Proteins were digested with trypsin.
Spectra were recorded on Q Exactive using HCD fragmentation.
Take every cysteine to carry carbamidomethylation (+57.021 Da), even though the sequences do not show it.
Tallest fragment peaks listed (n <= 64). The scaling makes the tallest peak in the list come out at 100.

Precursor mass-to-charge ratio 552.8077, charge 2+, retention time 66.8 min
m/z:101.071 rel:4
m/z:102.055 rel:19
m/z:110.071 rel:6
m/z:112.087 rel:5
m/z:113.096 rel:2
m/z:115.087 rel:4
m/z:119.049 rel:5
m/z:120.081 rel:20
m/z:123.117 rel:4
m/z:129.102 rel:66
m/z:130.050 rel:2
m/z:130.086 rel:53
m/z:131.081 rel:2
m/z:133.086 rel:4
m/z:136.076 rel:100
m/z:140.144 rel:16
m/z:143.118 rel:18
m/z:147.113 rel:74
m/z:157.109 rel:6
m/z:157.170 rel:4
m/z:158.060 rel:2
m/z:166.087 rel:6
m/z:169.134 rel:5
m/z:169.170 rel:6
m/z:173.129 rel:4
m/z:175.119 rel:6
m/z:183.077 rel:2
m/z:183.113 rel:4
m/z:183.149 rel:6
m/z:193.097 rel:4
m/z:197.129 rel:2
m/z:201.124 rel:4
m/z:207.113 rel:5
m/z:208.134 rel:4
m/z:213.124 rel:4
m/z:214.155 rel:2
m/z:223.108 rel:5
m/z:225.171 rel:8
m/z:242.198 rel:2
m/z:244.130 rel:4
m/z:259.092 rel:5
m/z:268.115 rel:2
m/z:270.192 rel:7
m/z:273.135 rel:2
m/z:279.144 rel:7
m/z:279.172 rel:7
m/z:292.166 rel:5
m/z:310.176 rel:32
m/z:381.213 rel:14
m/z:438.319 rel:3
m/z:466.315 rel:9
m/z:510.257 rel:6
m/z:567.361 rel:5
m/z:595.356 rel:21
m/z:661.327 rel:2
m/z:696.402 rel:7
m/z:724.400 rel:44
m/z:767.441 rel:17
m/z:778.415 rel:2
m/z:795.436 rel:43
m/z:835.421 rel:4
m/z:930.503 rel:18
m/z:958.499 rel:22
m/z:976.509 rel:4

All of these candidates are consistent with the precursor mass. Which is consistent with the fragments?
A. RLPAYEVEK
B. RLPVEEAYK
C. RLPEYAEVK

RLPVEEAYK, option B. The counts of b and y ions that match are 4 for A, 11 for B and 4 for C.

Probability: 0.99
Ions assigned:
147.113  y1
310.176  y2
381.213  y3
510.257  y4
835.421  y7
270.192  b2
466.315  b4
595.356  b5
724.400  b6
795.436  b7
958.499  b8
129.102  y1-H2O
130.086  y1-NH3
292.166  y2-H2O
778.415  b7-NH3
242.198  a2
438.319  a4
567.361  a5
696.402  a6
767.441  a7
930.503  a8
169.134  internal PV-CO
197.129  internal PV
259.092  internal EE
102.055  imm E
112.087  imm R-NH3
136.076  imm Y